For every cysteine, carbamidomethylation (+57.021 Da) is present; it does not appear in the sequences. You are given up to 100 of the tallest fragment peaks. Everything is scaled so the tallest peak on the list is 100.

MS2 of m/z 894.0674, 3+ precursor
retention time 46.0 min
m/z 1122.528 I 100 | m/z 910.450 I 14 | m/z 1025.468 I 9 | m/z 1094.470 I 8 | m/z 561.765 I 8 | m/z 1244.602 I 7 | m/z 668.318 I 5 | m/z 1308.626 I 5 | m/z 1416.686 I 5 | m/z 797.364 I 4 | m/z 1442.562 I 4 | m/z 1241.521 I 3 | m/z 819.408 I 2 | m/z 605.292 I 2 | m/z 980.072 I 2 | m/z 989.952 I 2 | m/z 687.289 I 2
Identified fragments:
y5 668.318
y6 797.364
y7 910.450
y8 1025.468
y9 1122.528
y9++ 561.765
y11 1308.626
b10 1094.470
b11 1241.521
b13-NH3 1442.562
First choice: FDSSTNLEEAFMSVPDLETMNFR
Probability correct: 90%
Modifications: none; Chemical formula: C116H174N28O41S2; Bond coverage: 8 of 22; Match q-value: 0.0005; Measured neutral mass: 2679.180 Da

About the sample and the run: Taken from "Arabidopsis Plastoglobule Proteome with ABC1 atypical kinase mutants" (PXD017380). In terms of species, the sample is from Arabidopsis thaliana. Experimental condition: strain: Col-0; time: 2.5 weeks growth; medium: soil, 16 hour photoperiod. Peptides were generated by digestion with trypsin. Which instrument? Q Exactive.